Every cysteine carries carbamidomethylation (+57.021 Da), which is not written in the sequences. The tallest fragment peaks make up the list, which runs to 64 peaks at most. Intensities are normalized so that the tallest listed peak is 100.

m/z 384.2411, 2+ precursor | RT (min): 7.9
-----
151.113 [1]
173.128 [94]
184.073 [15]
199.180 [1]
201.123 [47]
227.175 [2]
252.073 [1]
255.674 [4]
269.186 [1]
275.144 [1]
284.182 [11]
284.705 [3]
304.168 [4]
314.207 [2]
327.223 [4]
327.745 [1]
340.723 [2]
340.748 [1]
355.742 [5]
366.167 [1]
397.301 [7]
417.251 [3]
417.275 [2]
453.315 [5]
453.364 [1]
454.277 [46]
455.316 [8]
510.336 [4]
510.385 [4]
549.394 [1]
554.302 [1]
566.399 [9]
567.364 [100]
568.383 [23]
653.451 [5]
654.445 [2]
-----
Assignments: 454.277: y4; 567.364: y5; 284.182: y5++; 340.723: y6++; 201.123: b2; 314.207: b3; 173.128: a2; 199.180: internal IL-CO; 227.175: internal IL
Hits:
* SILLHGK | 40%

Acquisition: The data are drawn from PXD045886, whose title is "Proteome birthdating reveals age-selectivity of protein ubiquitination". Sample from Homo sapiens. Recorded for this sample: treatment: vehicle (DMSO). The proteins were cleaved with trypsin. The instrument was Orbitrap Fusion Lumos, and the fragmentation method was HCD.